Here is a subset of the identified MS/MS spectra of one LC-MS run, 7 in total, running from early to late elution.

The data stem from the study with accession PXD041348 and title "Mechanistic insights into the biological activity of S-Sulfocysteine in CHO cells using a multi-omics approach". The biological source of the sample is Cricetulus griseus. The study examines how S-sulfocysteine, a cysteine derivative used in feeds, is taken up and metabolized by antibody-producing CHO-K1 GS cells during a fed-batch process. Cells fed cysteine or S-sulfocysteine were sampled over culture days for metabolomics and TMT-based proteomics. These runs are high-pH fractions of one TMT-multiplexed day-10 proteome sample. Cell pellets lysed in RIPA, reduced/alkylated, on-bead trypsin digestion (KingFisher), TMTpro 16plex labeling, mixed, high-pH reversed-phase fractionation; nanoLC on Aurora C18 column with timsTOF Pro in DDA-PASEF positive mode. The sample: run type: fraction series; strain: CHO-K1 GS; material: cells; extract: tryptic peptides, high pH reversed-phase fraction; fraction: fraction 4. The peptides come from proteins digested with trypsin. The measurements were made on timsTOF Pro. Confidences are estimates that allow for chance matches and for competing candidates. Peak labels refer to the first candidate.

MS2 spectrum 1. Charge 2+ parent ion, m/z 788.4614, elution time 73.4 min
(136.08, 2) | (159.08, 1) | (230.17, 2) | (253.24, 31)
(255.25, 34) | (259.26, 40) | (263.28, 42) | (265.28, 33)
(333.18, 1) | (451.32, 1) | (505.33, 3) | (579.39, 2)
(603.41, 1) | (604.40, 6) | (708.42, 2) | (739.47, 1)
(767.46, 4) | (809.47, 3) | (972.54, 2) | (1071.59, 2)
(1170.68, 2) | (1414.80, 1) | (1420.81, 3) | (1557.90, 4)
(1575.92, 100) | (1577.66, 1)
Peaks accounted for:
| m/z | ion |
|---|---|
| 451.32 | y_1 +K(+304.21) |
| 579.39 | y_2 +Q |
| 708.42 | y_3 +E |
| 809.47 | y_4 +T |
| 972.54 | y_5 +Y |
| 1071.59 | y_6 +V |
| 1170.68 | y_7 +V |
| 505.33 | b_2 +(+304.21)-TV |
| 604.40 | b_3 +V |
| 767.46 | b_4 +Y |
| 739.47 | a_4 |
| 136.08 | imm Y |
Sequence: (+304.21)-TVVYTEQK(+304.21), probability 90%
Modified residues: a TMTpro tag on the N-terminus and a TMTpro tag on K8; Theoretical neutral mass: 1574.9165 Da; Bonds covered: 7 of 7; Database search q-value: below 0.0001; Residues whose order the peaks leave open: none

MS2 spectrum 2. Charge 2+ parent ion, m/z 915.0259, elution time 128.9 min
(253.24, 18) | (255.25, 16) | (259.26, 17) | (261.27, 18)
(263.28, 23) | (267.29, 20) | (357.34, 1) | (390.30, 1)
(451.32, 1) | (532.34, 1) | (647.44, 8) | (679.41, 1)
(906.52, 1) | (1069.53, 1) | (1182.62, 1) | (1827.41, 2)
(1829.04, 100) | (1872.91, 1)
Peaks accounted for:
| m/z | ion |
|---|---|
| 451.32 | y_1 +K(+304.21) |
| 647.44 | y_3 +PV |
| 532.34 | b_2 +(+304.21)-LN |
| 679.41 | b_3 +F |
| 1069.53 | b_6 +TC(+57.02)E |
| 1182.62 | b_7 +I |
| 390.30 | a_1 |
| 906.52 | prec-17^2+ |
| 1829.04 | prec |
Sequence: (+304.21)-LNFTC(+57.02)EIPVK(+304.21), probability 90%
Modified residues: a TMTpro tag on the N-terminus, carbamidomethylation on C5 and a TMTpro tag on K10; Theoretical neutral mass: 1828.0414 Da; Bonds covered: 5 of 9; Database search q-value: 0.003; Residues whose order the peaks leave open: L1-N2, T4-E6, P8-V9

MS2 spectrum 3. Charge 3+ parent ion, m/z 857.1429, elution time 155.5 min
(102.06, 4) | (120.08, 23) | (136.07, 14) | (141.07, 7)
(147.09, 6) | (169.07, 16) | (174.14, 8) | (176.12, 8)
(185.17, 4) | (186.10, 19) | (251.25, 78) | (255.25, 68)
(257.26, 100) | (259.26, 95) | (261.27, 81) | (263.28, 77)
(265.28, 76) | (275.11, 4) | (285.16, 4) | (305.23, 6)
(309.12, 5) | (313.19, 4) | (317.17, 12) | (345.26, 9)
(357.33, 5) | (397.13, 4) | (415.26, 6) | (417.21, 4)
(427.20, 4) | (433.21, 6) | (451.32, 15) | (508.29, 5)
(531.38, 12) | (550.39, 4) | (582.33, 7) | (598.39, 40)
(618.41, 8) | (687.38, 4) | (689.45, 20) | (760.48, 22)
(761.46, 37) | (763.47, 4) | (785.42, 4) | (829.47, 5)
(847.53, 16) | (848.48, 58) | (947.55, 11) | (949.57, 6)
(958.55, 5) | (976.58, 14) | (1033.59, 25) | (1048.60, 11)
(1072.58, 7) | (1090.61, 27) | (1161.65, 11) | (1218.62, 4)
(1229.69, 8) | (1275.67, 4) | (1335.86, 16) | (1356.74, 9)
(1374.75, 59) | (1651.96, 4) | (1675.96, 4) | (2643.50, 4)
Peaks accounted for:
| m/z | ion |
|---|---|
| 451.32 | y_1 +K(+304.21) |
| 598.39 | y_2 +F |
| 761.46 | y_3 +Y |
| 848.48 | y_4 +S |
| 947.55 | y_5 +V |
| 1048.60 | y_6 +T |
| 531.38 | b_2 +(+304.21)-II |
| 618.41 | b_3 +S |
| 689.45 | b_4 +A |
| 760.48 | b_5 +A |
| 847.53 | b_6 +S |
| 976.58 | b_7 +E |
| 1033.59 | b_8 +G |
| 1090.61 | b_9 +G |
| 1161.65 | b_10 +A |
| 1275.67 | b_11 +N |
| 1374.75 | b_12 +V |
| 958.55 | b_7-18 |
| 1072.58 | b_9-18 |
| 1356.74 | b_12-18 |
| 120.08 | imm F |
| 136.07 | imm Y |
Sequence: (+304.21)-IISAASEGGANVFTVSYFK(+304.21), probability 99%
Modified residues: a TMTpro tag on the N-terminus and a TMTpro tag on K19; Theoretical neutral mass: 2568.4085 Da; Bonds covered: 17 of 18; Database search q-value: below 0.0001; Residues whose order the peaks leave open: I1-I2

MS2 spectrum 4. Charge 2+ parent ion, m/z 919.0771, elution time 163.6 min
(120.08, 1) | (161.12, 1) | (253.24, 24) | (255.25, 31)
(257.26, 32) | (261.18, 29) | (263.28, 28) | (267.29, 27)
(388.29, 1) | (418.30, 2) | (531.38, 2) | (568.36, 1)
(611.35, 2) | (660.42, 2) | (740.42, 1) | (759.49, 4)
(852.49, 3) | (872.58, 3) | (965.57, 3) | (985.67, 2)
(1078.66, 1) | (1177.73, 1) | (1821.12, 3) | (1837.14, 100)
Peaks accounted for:
| m/z | ion |
|---|---|
| 611.35 | y_2 +C(+57.02)K(+304.21) |
| 852.49 | y_4 +LQ |
| 965.57 | y_5 +I |
| 1078.66 | y_6 +I |
| 1177.73 | y_7 +V |
| 418.30 | b_1 +(+304.21)-L |
| 531.38 | b_2 +L |
| 660.42 | b_3 +E |
| 759.49 | b_4 +V |
| 872.58 | b_5 +I |
| 985.67 | b_6 +I |
| 1837.14 | prec |
Sequence: (+304.21)-LLEVIILQC(+57.02)K(+304.21), probability 90%
Modified residues: a TMTpro tag on the N-terminus, carbamidomethylation on C9 and a TMTpro tag on K10; Theoretical neutral mass: 1836.1404 Da; Bonds covered: 7 of 9; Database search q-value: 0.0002; Residues whose order the peaks leave open: L7-Q8, C9-K10

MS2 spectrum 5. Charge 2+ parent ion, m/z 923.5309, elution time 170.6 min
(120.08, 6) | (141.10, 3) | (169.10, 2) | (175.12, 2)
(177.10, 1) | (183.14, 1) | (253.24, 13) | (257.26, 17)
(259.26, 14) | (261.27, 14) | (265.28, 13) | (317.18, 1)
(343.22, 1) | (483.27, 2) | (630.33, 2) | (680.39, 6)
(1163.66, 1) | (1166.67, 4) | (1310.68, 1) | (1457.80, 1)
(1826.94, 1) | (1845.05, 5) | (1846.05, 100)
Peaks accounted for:
| m/z | ion |
|---|---|
| 175.12 | y_1 +R |
| 483.27 | y_5 |
| 630.33 | y_6 +F |
| 1166.67 | y_11 |
| 680.39 | b_3 +(+304.21)-LFD |
| 1846.05 | prec |
| 120.08 | imm F |
Sequence: (+304.21)-LFDPINLVFPPGGR, probability 90%
Modified residues: a TMTpro tag on the N-terminus; Theoretical neutral mass: 1845.0473 Da; Bonds covered: 4 of 13; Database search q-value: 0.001; Residues whose order the peaks leave open: L1-D3, P4-V8, P10-G13

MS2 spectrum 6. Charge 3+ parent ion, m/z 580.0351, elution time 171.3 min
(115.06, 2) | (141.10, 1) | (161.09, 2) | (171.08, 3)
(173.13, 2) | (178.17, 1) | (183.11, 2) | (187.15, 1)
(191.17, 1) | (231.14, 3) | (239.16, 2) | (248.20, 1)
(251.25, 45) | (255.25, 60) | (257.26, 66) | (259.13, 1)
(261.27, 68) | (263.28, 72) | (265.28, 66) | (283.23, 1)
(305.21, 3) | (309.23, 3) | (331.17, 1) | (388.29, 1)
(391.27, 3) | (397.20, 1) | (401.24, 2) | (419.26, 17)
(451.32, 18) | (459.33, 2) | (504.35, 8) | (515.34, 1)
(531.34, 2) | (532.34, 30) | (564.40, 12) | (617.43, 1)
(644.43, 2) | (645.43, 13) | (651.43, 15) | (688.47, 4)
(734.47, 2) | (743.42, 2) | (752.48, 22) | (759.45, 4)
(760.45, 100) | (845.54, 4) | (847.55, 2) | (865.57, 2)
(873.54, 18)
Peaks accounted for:
| m/z | ion |
|---|---|
| 451.32 | y_1 +K(+304.21) |
| 564.40 | y_2 +L |
| 651.43 | y_3 +S |
| 752.48 | y_4 +T |
| 865.57 | y_5 +I |
| 419.26 | b_1 +(+304.21)-N |
| 532.34 | b_2 +I |
| 645.43 | b_3 +L |
| 760.45 | b_4 +D |
| 873.54 | b_5 +I |
| 734.47 | y_4-18 |
| 847.55 | y_5-18 |
| 743.42 | b_4-17 |
| 391.27 | a_1 |
| 504.35 | a_2 |
| 617.43 | a_3 |
| 845.54 | a_5 |
| 305.21 | intact tag |
Sequence: (+304.21)-NILDIITSLK(+304.21), probability 99%
Modified residues: a TMTpro tag on the N-terminus and a TMTpro tag on K10; Theoretical neutral mass: 1737.0897 Da; Bonds covered: 9 of 9; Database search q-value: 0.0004; Residues whose order the peaks leave open: none

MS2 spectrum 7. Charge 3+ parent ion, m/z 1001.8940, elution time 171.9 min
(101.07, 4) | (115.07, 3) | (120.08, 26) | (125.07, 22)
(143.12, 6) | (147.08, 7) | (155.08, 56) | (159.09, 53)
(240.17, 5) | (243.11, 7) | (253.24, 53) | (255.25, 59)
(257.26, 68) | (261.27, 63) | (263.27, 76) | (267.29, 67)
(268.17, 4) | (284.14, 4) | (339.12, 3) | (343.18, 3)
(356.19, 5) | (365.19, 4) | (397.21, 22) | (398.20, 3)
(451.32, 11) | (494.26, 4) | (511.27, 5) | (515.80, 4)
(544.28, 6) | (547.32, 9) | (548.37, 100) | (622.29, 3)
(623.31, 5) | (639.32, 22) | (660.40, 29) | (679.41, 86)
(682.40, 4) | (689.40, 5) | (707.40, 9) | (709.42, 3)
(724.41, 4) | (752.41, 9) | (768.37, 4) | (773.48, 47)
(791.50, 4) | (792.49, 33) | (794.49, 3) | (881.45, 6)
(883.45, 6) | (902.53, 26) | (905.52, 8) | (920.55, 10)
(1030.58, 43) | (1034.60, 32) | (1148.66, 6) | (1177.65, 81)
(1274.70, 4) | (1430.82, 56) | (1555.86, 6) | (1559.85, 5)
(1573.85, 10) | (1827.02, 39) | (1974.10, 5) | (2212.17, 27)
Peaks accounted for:
| m/z | ion |
|---|---|
| 451.32 | y_1 +K(+304.21) |
| 548.37 | y_2 +P |
| 679.41 | y_3 +M |
| 792.49 | y_4 +I |
| 920.55 | y_5 +Q |
| 1034.60 | y_6 +N |
| 1430.82 | y_9 +PWL |
| 1559.85 | y_10 +E |
| 1827.02 | y_13 +PGI |
| 1974.10 | y_14 +F |
| 547.32 | b_2 +(+304.21)-NQ |
| 660.40 | b_3 +L |
| 773.48 | b_4 +I |
| 902.53 | b_5 +E |
| 1030.58 | b_6 +Q |
| 1177.65 | b_7 +F |
| 1274.70 | b_8 +P |
| 1573.85 | b_11 +GIE |
| 2212.17 | b_16 |
| 707.40 | y_9-17^2+ |
| 1555.86 | b_11-18 |
| 155.08 | internal PG |
| 284.14 | internal PW |
| 356.19 | internal LNQ |
| 494.26 | internal PGIEP |
| 511.27 | internal PWLN |
| 639.32 | internal PWLNQ |
| 752.41 | internal PWLNQI |
| 120.08 | imm F |
| 159.09 | imm W |
Sequence: (+304.21)-NQLIEQFPGIEPWLNQIMPK(+304.21), probability 99%
Modified residues: a TMTpro tag on the N-terminus and a TMTpro tag on K20; Theoretical neutral mass: 3002.6549 Da; Bonds covered: 15 of 19; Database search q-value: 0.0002; Residues whose order the peaks leave open: N1-Q2, G9-I10, P12-L14